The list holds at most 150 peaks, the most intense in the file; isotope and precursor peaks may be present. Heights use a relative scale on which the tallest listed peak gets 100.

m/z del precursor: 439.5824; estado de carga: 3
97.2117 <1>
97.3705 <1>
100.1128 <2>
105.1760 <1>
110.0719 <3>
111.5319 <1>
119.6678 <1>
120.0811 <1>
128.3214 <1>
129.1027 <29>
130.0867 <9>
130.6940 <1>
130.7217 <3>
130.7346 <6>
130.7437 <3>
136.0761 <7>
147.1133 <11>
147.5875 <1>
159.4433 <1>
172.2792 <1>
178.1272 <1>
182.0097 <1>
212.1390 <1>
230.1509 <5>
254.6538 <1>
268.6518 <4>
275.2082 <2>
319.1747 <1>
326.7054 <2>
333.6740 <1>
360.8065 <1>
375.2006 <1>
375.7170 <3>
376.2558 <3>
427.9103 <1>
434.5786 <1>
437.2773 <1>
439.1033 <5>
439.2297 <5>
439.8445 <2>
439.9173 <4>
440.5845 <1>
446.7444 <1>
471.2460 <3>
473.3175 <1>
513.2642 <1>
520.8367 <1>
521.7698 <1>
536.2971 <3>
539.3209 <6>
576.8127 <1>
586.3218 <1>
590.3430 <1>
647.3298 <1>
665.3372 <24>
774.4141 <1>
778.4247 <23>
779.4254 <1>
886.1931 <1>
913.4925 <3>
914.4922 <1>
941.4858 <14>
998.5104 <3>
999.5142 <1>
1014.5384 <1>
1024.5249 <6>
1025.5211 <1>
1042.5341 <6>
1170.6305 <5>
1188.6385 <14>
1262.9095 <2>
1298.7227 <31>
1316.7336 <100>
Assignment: HRLEELYTKK (confidence 99%)
PTMs: none
Calculated monoisotopic mass: 1315.7248 Da
Precursor mass error: +0.4 ppm
Organism: Homo sapiens
Peak identities: 110.0719 H immonium; 129.1027 y1-H2O; 130.0867 y1-NH3; 136.0761 Y immonium; 147.1133 y1; 147.5875 b2 2+; 268.6518 b4 2+; 275.2082 y2; 326.7054 y5 2+; 376.2558 y3; 446.7444 y7-H2O 2+; 471.2460 b7 2+; 521.7698 b8 2+; 536.2971 b4; 539.3209 y4; 576.8127 b9-H2O 2+; 590.3430 y9 2+; 647.3298 b5-H2O; 665.3372 b5; 778.4247 b6; 779.4254 b6 13C; 913.4925 a7; 914.4922 a7 13C; 941.4858 b7; 1014.5384 a8; 1024.5249 b8-H2O; 1025.5211 b8-H2O 13C; 1042.5341 b8; 1170.6305 b9; 1316.7336 p

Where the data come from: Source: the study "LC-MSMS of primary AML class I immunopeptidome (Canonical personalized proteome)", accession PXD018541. The sample was sourced from Homo sapiens. Sample conditions: material: xenograft tumor from NSG mouse; clinical group: acute myeloid leukemia; extract: MHC class I peptides. Enzyme: none (no digestion step). The instrument used was Q Exactive HF.